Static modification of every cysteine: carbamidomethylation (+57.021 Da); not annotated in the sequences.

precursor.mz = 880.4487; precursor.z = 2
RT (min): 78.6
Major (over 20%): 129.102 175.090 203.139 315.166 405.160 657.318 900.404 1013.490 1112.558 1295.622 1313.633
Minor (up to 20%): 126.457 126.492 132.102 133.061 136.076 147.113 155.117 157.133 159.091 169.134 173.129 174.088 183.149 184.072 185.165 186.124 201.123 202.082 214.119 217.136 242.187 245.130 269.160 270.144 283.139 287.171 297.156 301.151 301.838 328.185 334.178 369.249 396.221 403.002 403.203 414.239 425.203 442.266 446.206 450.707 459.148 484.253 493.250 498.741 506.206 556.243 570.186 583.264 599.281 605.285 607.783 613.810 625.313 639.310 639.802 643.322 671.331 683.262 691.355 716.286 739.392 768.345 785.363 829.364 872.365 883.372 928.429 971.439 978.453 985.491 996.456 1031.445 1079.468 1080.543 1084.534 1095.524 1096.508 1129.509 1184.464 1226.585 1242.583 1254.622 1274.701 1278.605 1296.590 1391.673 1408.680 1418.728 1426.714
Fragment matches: y1 (132.10), y2 (203.14), y3 (334.18), b4 (442.27), b6 (671.33), b8 (900.40), b8++ (450.71), b9 (1013.49), b10 (1112.56), b11++ (613.81), b12 (1313.63), b12++ (657.32), b13 (1426.71), b7-NH3 (768.35), b8-NH3 (883.37), b9-NH3 (996.46), b9-NH3++ (498.74), b10-NH3 (1095.52), b11-NH3++ (605.29), b12-H2O (1295.62), a2 (157.13), a9 (985.49), int SI-CO (173.13), int NS-CO (174.09), int NS-H2O (184.07), int VN-CO (186.12), int SI (201.12), int NS (202.08), int VN (214.12), int IM-CO (217.14), int LK (242.19), int IM (245.13), int VNS-H2O (283.14), int NSI-H2O (297.16), int VNS (301.15), int NSI (315.17), int DIV (328.19), int SIMA (403.20), int NSIM (446.21), int NDND (459.15)
Match: ALKENDNDIVNSIMAL
Estimated confidence: almost certain
Chemical formula: C74H126N20O27S | Theoretical neutral mass: 1758.8822 Da | Intensity explained: 62% | Bonds covered: 10 of 15 | Protein's organism: Sordaria macrospora | Observed mass: 1758.883 Da | Specificity: one end was not made by the enzyme

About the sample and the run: Material from Sordaria macrospora was analysed. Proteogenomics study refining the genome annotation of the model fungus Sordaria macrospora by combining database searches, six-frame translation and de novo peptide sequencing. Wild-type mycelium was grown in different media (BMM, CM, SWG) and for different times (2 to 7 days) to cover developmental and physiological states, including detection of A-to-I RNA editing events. Conditions of this sample: strain: R19027 (wild type); genotype: wild type; genome: PRJNA391581; material: mycelium; time: 7 days; medium: BMM liquid medium; method: trypsin digestion, pH 8. For digestion, trypsin was used.